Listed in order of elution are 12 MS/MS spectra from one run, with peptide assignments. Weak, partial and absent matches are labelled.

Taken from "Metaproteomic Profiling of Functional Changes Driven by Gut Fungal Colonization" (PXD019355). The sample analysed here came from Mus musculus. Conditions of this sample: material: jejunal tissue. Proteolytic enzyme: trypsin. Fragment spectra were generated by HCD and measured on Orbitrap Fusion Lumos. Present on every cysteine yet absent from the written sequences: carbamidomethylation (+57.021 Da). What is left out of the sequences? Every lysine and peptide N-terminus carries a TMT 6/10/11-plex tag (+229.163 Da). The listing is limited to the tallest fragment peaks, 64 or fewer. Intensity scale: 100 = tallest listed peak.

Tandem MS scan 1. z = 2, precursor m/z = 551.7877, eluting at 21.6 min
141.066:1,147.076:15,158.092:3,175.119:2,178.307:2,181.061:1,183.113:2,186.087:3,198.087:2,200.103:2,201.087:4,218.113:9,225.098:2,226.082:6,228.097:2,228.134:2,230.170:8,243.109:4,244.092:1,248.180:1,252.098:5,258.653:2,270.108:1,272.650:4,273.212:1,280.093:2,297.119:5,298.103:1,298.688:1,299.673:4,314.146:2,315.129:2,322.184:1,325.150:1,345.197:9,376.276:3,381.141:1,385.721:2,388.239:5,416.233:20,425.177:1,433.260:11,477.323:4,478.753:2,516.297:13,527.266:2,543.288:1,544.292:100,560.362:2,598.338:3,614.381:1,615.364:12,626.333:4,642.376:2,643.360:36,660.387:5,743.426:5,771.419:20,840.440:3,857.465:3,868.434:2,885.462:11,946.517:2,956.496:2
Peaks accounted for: 147.076 y1 +Q, 218.113 y2 +A, 345.197 b1 +D, 416.233 b2 +A, 544.292 b3 +Q, 643.360 b4 +V, 771.419 b5 +Q, 885.462 b6 +N, 956.496 b7 +A, 200.103 y2-18, 201.087 y2-17, 314.146 y3-18, 315.129 y3-17, 527.266 b3-17, 626.333 b4-17, 868.434 b6-17, 388.239 a2, 516.297 a3, 615.364 a4, 743.426 a5, 857.465 a6, 158.092 internal NA-28, 186.087 internal NA, 228.134 internal QV, 243.109 internal QN, 230.170 tag ion
Top hit: DAQVQNAQ [99%]
Molecular formula: C42[13C]4H76N13[15N]O17 | Precursor error: -0.8 ppm | Bonds covered: 7 of 7 | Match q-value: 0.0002 | Protein's organism: Mus musculus

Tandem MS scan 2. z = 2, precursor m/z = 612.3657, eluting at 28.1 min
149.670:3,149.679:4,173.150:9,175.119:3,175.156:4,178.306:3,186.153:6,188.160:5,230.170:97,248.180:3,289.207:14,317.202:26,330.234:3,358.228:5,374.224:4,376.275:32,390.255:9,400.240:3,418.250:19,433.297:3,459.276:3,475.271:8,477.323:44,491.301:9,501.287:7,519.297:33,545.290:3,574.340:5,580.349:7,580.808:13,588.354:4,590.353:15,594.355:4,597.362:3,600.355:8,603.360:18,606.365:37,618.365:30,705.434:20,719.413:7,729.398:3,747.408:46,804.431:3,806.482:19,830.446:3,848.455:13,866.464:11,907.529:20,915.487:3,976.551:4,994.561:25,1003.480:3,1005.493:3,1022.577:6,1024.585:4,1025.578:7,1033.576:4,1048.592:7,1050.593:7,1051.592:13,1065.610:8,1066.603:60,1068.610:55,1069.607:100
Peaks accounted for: 376.275 y1 +K, 477.323 y2 +T, 606.365 y3 +E, 705.434 y4 +V, 806.482 y5 +T, 907.529 y6 +T, 317.202 b1 +S, 418.250 b2 +T, 519.297 b3 +T, 618.365 b4 +V, 747.408 b5 +E, 848.455 b6 +T, 588.354 y3-18, 400.240 b2-18, 501.287 b3-18, 600.355 b4-18, 729.398 b5-18, 830.446 b6-18, 289.207 a1, 390.255 a2, 491.301 a3, 719.413 a5, 603.360 parent-18^2, 230.170 tag ion
Top hit: STTVETK [99%]
Molecular formula: C47[13C]8H96N10[15N]2O18 | Precursor error: -0.5 ppm | Bonds covered: 6 of 6 | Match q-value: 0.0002 | Protein's organism: Mus musculus

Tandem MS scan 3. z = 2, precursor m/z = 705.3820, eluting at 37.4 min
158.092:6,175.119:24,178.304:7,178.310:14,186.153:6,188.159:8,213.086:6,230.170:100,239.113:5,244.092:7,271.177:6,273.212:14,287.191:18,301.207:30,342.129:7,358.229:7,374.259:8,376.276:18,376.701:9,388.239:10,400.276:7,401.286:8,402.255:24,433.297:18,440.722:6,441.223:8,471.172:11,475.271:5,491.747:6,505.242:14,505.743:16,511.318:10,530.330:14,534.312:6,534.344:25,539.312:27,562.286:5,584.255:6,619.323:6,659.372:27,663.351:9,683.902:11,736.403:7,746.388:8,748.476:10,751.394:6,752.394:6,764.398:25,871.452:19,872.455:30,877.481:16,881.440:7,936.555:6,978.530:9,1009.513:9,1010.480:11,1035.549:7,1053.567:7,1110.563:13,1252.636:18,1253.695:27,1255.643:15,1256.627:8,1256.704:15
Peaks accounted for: 175.119 y1 +R, 401.286 y3 +LL, 530.330 y4 +E, 659.372 y5 +E, 871.452 y7 +PD, 301.207 b1 +A, 402.255 b2 +T, 539.312 b3 +H, 751.394 b5 +PD, 440.722 b6^2 +E, 505.242 b7^2 +E, 158.092 y1-17, 271.177 y2-17, 273.212 a1, 374.259 a2, 511.318 a3, 342.129 internal PDE, 471.172 internal PDEE, 584.255 internal PDEEL, 230.170 tag ion, 505.743 b7^2 isotope
Top hit: ATHPDEELLR [99%]
Molecular formula: C58[13C]4H101N16[15N]O20 | Precursor error: -1.3 ppm | Bonds covered: 7 of 9 | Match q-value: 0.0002 | Protein's organism: Mus musculus

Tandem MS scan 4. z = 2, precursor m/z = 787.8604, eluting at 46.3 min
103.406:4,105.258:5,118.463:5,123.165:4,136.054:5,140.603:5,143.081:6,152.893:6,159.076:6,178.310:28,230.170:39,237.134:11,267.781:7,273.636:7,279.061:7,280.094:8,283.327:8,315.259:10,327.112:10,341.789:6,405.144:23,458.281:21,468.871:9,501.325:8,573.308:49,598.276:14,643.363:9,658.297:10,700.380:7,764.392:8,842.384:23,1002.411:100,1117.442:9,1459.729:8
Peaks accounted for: 405.144 y3 +PEC, 658.297 y5 +PR, 1002.411 y8 +PSC, 1117.442 y9 +D, 458.281 b2 +LD, 573.308 b3 +D, 315.259 a1, 598.276 internal PSCPR, 230.170 tag ion
Top hit: LDDPSCPRPEC [60%]

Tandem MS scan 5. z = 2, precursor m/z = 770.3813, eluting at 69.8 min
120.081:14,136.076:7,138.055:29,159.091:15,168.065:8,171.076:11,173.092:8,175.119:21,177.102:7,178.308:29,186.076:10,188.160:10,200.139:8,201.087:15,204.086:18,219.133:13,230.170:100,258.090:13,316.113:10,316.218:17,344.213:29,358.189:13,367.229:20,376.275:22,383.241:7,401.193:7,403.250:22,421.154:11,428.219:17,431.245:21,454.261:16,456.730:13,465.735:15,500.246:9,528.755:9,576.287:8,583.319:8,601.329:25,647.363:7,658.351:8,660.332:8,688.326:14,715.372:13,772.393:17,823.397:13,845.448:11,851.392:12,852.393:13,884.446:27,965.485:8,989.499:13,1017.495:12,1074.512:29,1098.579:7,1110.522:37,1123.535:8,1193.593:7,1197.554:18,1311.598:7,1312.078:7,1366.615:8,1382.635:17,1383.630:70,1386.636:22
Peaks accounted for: 175.119 y1 +R, 576.287 y5, 344.213 b1 +N, 431.245 b2 +S, 688.326 b4 +PC, 851.392 b5 +Y, 401.193 y3-17, 316.218 a1, 403.250 a2, 660.332 a4, 823.397 a5, 136.076 imm(Y), 159.091 imm(W), 230.170 tag ion, 852.393 b5 isotope
Top hit: NSPCYITGWGR [85%]
Molecular formula: C65[13C]4H103N18[15N]O19S | Precursor error: -1.5 ppm | Bonds covered: 6 of 10 | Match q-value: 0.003 | Protein's organism: Mus musculus

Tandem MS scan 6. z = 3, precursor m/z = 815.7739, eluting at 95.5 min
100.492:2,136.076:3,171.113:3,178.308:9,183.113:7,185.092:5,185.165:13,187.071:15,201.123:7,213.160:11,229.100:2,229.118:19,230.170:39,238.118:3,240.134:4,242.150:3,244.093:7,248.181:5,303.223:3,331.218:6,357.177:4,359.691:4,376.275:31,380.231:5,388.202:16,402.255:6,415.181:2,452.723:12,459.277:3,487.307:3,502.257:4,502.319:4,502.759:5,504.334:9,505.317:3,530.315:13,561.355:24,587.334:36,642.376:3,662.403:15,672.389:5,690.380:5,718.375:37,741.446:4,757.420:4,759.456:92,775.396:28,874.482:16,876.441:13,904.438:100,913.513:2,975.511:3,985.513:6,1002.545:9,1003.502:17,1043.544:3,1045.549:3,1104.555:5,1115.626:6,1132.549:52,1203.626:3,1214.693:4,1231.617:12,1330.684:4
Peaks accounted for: 376.275 y1 +K, 504.334 y2 +Q, 561.355 y3 +G, 662.403 y4 +T, 759.456 y5 +P, 380.231 y5^2, 874.482 y6 +D, 1002.545 y7 +Q, 1115.626 y8 +I, 1214.693 y9 +V, 331.218 b1 +T, 402.255 b2 +A, 459.277 b3 +G, 530.315 b4 +A, 587.334 b5 +G, 718.375 b6 +M, 775.396 b7 +G, 904.438 b8 +E, 1003.502 b9 +V, 1132.549 b10 +E, 1231.617 b11 +V, 1330.684 b12 +V, 487.307 y2-17, 741.446 y5-18, 303.223 a1, 502.319 a4, 690.380 a6, 876.441 a8, 975.511 a9, 1104.555 a10, 1203.626 a11, 185.165 internal VI-28, 187.071 internal GE, 201.123 internal EV-28, 213.160 internal VI, 229.118 internal EV, 242.150 internal IQ, 244.093 internal QD, 357.177 internal IQD, 415.181 internal GEVE, 230.170 tag ion
Top hit: TAGAGMGEVEVVIQDPTGQK [99%]
Molecular formula: C99[13C]8H179N25[15N]2O35S | Precursor error: +0.5 ppm | Bonds covered: 19 of 19 | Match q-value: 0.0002 | Protein's organism: Mus musculus

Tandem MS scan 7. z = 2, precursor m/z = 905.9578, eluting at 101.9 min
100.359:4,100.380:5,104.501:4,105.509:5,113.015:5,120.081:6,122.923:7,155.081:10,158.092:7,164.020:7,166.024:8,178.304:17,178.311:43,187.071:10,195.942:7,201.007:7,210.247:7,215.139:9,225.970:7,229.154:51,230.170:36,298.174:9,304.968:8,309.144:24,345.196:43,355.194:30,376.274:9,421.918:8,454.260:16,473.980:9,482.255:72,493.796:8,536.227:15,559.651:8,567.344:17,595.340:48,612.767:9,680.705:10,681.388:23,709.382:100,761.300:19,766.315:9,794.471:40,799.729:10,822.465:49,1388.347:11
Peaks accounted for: 229.154 y2 +PL, 345.196 b1 +D, 482.255 b2 +H, 595.340 b3 +I, 709.382 b4 +N, 822.465 b5 +L, 454.260 a2, 567.344 a3, 681.388 a4, 794.471 a5, 155.081 internal PG, 120.081 imm(F), 230.170 tag ion
Top hit: DHINLPGFCGQNPL [80%]

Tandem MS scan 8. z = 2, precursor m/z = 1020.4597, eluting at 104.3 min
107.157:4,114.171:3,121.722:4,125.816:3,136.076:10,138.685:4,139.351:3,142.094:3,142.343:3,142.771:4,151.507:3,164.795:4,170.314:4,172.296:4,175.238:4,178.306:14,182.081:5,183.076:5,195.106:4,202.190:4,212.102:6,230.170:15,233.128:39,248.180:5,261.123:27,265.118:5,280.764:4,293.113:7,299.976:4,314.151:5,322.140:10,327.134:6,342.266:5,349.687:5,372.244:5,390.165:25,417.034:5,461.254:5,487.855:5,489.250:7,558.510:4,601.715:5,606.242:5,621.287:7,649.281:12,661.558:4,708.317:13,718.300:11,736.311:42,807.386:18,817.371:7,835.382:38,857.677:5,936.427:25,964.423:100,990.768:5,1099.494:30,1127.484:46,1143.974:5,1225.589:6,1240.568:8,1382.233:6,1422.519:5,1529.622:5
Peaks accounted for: 182.081 y1 +Y, 489.250 b3 +DGS, 649.281 b4 +C, 736.311 b5 +S, 835.382 b6 +V, 964.423 b7 +E, 1127.484 b8 +Y, 1240.568 b9 +I, 265.118 y2-18, 322.140 y3-18, 718.300 b5-18, 817.371 b6-18, 461.254 a3, 621.287 a4, 708.317 a5, 807.386 a6, 936.427 a7, 1099.494 a8, 233.128 internal PY-28, 261.123 internal PY, 293.113 internal EY, 390.165 internal PYE, 136.076 imm(Y), 230.170 tag ion
Top hit: DGSCSVEYIPYEAGTY [99%]
Molecular formula: C87[13C]4H131N18[15N]O32S | Precursor error: +0.8 ppm | Bonds covered: 8 of 15 | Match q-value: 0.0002 | Protein's organism: Mus musculus

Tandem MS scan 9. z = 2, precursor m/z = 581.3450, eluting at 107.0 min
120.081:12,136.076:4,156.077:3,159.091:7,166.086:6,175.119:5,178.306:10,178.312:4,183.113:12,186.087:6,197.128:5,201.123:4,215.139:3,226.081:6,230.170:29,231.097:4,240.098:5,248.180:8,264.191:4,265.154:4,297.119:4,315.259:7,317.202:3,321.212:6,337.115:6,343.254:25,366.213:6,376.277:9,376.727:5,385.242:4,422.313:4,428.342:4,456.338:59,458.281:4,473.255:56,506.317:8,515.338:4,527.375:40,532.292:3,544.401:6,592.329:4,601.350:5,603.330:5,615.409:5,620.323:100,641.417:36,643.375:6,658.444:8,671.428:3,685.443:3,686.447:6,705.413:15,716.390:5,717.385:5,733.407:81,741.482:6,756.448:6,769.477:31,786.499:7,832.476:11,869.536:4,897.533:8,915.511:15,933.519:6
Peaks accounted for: 166.086 y1 +F, 265.154 y2 +V, 343.254 b1 +L, 456.338 b2 +L, 527.375 b3 +A, 641.417 b4 +N, 769.477 b5 +Q, 897.533 b6 +Q, 315.259 a1, 428.342 a2, 741.482 a5, 869.536 a6, 120.081 imm(F), 230.170 tag ion
Top hit: LLANQQVF [99%]
Molecular formula: C51[13C]4H89N12[15N]O14 | Precursor error: -0.2 ppm | Bonds covered: 7 of 7 | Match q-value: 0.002 | Protein's organism: Mus musculus

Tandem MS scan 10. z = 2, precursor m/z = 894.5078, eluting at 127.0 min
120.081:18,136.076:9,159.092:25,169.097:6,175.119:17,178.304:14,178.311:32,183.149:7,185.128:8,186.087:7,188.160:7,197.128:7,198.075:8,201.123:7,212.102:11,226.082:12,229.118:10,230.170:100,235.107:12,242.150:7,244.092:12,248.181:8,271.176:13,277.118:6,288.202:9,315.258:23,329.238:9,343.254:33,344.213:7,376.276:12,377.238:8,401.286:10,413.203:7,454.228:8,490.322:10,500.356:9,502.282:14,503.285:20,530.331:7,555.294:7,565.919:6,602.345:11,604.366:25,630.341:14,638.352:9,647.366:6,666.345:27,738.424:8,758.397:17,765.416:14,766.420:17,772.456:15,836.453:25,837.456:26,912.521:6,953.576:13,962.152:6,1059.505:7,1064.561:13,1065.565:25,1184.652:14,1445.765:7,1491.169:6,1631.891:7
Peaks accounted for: 175.119 y1 +R, 288.202 y2 +I, 401.286 y3 +I, 530.331 y4 +E, 772.456 y6 +IE, 1184.652 y10, 1445.765 y12 +FN, 343.254 b1 +L, 490.322 b2 +F, 604.366 b3 +N, 271.176 y2-17, 315.258 a1, 413.203 internal PVTD, 120.081 imm(F), 230.170 tag ion
Top hit: LFNPVTDIEEIIR [99%]
Molecular formula: C79[13C]4H135N18[15N]O24 | Precursor error: -1.2 ppm | Bonds covered: 8 of 12 | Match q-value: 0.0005 | Protein's organism: Mus musculus

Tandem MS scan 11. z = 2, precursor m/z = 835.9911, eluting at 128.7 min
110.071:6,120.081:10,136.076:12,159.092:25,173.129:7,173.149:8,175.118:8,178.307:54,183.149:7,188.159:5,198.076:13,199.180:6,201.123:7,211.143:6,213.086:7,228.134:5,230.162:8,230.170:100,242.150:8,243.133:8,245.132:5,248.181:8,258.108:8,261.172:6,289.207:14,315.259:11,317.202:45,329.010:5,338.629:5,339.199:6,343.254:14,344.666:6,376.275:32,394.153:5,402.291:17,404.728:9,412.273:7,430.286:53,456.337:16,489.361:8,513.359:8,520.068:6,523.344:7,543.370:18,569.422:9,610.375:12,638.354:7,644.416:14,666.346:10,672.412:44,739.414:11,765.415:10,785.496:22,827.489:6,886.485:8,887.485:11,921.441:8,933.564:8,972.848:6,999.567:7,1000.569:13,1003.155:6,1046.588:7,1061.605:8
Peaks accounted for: 376.275 y1 +K, 523.344 y2 +F, 610.375 y3 +S, 739.414 y4 +E, 886.485 y5 +F, 999.567 y6 +L, 317.202 b1 +S, 430.286 b2 +L, 543.370 b3 +I, 672.412 b4 +E, 785.496 b5 +L, 1061.605 b7 +FE, 412.273 b2-18, 289.207 a1, 402.291 a2, 644.416 a4, 120.081 imm(F), 230.170 tag ion
Top hit: SLIELFESFK [99%]
Molecular formula: C74[13C]8H129N13[15N]2O21 | Precursor error: -1.2 ppm | Bonds covered: 9 of 9 | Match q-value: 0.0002

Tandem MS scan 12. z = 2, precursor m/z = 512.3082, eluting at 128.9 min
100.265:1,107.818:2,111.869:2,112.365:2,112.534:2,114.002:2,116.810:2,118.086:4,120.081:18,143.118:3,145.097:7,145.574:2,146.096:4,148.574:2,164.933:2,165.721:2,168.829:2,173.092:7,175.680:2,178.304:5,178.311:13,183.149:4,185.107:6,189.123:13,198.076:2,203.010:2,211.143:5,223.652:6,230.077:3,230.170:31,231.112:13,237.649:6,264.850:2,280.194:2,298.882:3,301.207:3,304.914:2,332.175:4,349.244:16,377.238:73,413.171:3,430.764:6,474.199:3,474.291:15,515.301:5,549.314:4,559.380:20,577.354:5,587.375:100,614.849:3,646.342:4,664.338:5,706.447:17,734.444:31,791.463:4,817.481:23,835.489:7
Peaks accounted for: 118.086 y1 +V, 189.123 y2 +A, 377.238 b1 +F, 474.291 b2 +P, 587.375 b3 +L, 734.444 b4 +F, 835.489 b5 +T, 817.481 b5-18, 349.244 a1, 559.380 a3, 706.447 a4, 145.097 internal TA-28, 173.092 internal TA, 183.149 internal PL-28, 211.143 internal PL, 120.081 imm(F), 230.170 tag ion
Top hit: FPLFTAV [99%]
Molecular formula: C49[13C]4H79N8[15N]O11 | Precursor error: +1.5 ppm | Bonds covered: 6 of 6 | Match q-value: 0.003